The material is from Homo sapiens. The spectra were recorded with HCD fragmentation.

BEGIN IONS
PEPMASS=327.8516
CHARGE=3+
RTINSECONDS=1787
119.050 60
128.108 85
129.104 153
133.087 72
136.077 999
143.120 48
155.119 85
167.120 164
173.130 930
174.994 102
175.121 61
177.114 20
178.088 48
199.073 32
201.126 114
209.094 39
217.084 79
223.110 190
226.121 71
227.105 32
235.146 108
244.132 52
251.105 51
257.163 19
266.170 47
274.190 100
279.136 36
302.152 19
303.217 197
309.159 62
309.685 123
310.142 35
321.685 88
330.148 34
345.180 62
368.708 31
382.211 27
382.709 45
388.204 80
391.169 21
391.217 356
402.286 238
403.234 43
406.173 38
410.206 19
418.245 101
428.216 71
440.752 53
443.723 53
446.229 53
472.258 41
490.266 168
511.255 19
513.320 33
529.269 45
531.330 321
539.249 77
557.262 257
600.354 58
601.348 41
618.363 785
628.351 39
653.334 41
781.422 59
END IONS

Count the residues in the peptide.
A total of 8 residues.

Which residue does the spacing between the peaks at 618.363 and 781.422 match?
The gap equals 163.059 and corresponds to tyrosine (Y), which has a residue mass of 163.063.

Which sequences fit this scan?
TVYSEVRK
Certainty: secure, 99%

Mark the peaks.
129.10: y1-H2O | 136.08: immonium Y | 173.13: a2 | 199.07: internal SE-H2O | 201.13: b2 | 217.08: internal SE | 223.11: internal YS-CO | 251.11: internal YS | 257.16: y4-H2O++ | 266.17: y4++ | 303.22: y2 | 309.69: y5++ | 382.21: y6-H2O++ | 391.22: y6++ | 402.29: y3 | 440.75: y7++ | 472.26: internal SEVR | 513.32: y4-H2O | 531.33: y4 | 600.35: y5-H2O | 618.36: y5 | 781.42: y6

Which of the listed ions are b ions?
b2.

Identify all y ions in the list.
y2, y3, y4, y5, y6 and y7.

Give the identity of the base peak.
Ion: immonium Y. m/z: 136.077. Corresponds to the immonium ion of tyrosine.